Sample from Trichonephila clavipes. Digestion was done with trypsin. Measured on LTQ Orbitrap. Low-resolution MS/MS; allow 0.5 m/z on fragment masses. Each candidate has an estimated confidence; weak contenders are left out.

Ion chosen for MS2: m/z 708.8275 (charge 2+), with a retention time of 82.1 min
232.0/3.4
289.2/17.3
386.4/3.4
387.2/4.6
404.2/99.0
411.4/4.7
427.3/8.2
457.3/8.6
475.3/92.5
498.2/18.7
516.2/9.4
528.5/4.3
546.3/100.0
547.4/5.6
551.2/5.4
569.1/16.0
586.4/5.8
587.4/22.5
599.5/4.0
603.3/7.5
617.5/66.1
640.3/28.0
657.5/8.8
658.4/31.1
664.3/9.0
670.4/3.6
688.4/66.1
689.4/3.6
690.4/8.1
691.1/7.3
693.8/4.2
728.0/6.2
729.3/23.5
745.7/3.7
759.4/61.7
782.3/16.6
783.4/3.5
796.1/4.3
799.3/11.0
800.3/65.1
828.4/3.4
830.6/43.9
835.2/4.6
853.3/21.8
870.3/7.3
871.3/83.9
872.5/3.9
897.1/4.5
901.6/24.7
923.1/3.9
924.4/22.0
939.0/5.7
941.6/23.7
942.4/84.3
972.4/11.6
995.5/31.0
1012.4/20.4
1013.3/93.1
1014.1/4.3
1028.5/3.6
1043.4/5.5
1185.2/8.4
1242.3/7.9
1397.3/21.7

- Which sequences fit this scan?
  GGDSGAAAAAAAAADGGR (0.99)

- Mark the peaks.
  {"y3": 289.2, "y4-NH3": 387.2, "y4": 404.2, "b6-H2O": 427.3, "y5-H2O": 457.3, "y5": 475.3, "b7-H2O": 498.2, "b7": 516.2, "y6": 546.3, "y6 M+1": 547.4, "b8-H2O": 569.1, "b8": 587.4, "y7": 617.5, "b9-H2O": 640.3, "b9": 658.4, "y8-H2O": 670.4, "y8": 688.4, "y8 M+1": 689.4, "b10": 729.3, "y9": 759.4, "b11-H2O": 782.3, "b11-H2O M+1": 783.4, "b11": 800.3, "y10": 830.6, "b12-H2O": 853.3, "b12": 871.3, "b12 M+1": 872.5, "y11": 901.6, "b13-H2O": 924.4, "b13": 942.4, "y12": 972.4, "b14-H2O": 995.5, "b14": 1013.3, "b14 M+1": 1014.1, "y13": 1043.4}

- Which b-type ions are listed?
  b7, b8, b9, b10, b11, b12, b13 and b14.

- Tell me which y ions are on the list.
  y3, y4, y5, y6, y7, y8, y9, y10, y11, y12 and y13.